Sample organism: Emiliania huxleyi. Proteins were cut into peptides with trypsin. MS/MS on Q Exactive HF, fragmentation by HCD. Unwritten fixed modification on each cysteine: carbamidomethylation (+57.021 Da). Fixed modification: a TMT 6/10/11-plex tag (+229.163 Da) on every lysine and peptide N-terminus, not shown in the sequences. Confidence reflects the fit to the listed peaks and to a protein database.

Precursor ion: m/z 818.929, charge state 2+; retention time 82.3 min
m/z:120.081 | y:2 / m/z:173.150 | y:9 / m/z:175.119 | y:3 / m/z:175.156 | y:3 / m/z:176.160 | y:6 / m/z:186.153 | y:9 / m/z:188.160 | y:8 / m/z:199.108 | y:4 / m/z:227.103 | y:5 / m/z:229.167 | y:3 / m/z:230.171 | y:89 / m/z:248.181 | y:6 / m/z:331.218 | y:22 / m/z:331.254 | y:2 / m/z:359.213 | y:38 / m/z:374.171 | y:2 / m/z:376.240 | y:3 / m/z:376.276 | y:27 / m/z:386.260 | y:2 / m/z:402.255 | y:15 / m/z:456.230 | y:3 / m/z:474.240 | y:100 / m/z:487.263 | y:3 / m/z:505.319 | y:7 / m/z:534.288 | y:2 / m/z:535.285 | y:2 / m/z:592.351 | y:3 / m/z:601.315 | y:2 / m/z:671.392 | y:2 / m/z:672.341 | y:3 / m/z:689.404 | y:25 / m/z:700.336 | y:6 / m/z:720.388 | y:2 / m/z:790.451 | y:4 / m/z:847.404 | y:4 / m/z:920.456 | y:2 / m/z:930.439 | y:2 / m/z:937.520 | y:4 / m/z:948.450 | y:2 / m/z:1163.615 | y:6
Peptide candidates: {"EDPEFTPSEK": 0.99}
Mods: only the fixed ones
Elemental formula: C67[13C]8H115N13[15N]2O25
Bond coverage: 8 of 9
Measured neutral mass: 1635.843 Da
Order not fixed by the main ion series: P3-E4
Fragment annotation: 376.276 [y1] | 505.319 [y2] | 592.351 [y3] | 689.404 [y4] | 790.451 [y5] | 937.520 [y6] | 1163.615 [y8] | 359.213 [b1] | 474.240 [b2] | 700.336 [b4] | 847.404 [b5] | 948.450 [b6] | 671.392 [y4-H2O] | 456.230 [b2-H2O] | 930.439 [b6-H2O] | 331.218 [a1] | 672.341 [a4] | 920.456 [a6] | 199.108 [int TP] | 227.103 [int PE] | 374.171 [int PEF] | 120.081 [F immonium] | 230.171 [cleaved tag]